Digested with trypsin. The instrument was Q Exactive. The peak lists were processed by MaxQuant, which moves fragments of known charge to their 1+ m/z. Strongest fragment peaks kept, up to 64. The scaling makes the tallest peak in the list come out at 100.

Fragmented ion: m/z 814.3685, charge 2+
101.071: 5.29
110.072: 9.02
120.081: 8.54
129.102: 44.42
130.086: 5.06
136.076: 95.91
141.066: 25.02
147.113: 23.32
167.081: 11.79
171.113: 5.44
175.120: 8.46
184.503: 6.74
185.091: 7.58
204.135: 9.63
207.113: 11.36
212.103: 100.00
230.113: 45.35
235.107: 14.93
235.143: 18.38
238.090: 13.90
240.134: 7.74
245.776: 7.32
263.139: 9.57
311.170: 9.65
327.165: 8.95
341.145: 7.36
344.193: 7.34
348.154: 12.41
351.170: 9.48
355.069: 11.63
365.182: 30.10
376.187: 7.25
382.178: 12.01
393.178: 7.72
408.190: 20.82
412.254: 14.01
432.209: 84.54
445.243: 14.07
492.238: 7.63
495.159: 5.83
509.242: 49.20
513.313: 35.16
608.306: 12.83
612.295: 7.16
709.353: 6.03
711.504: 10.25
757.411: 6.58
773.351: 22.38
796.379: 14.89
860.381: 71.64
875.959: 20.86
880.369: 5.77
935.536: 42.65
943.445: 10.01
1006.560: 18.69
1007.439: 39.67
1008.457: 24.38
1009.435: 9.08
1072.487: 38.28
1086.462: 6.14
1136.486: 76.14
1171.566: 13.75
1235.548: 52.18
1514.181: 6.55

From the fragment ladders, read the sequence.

Given a precursor m/z of 814.3685 and a charge of 2+, the neutral mass equals 1626.722 Da.

y series, read from the C-terminus, beginning at water plus a proton (19.018):
y1 147.113: +128.095 = K
y2 204.135: +57.022 = G
y3 351.170: +147.035 = M(+15.99)
y4 408.190: +57.020 = G
y5 509.242: +101.052 = T
y7 773.351: +264.109 = a gap (could be T + Y, in either order)
y8 860.381: +87.030 = S
y9 1007.439: +147.058 = F
y10 1136.486: +129.047 = E
y11 1235.548: +99.062 = V
From the last y ion to the whole peptide (MH+): 392.18 = a gap that this step does not resolve

b ladder, starting at 1.007 for a proton, read from the N-terminus:
b? 230.113: +229.106 = a gap (could be Q + T, in either order)
b? 393.178: +163.065 = Y
b? 492.238: +99.060 = V

From these steps alone: [gap 229.106]YVEFS[gap 264.109]TGM[+15.9949]GK.

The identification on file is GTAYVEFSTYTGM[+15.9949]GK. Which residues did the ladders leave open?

The gap of 229.106 is GTA, calculated 229.106.
The gap of 264.109 is TY, calculated 264.111.
The whole peptide comes to 1626.724 Da, against 1626.722 measured.

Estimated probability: 99%
Matched peaks: 120.081: imm. F, 129.102: y1-H2O, 130.086: y1-NH3, 136.076: imm. Y, 141.066: b2-H2O, 147.113: y1, 204.135: y2, 207.113: int. AY-CO, 212.103: b3-H2O, 230.113: b3, 235.107: int. AY, 235.143: int. YV-CO, 263.139: int. YV, 344.193: y4-CH4SO, 351.170: y3, 365.182: a4, 376.187: int. VEF, 393.178: b4, 408.190: y4, 445.243: y5-CH4SO, 492.238: b5, 509.242: y5, 608.306: y6-CH4SO, 709.353: y7-CH4SO, 773.351: y7, 796.379: y8-CH4SO, 860.381: y8, 1007.439: y9, 1072.487: y10-CH4SO, 1136.486: y10, 1171.566: y11-CH4SO, 1235.548: y11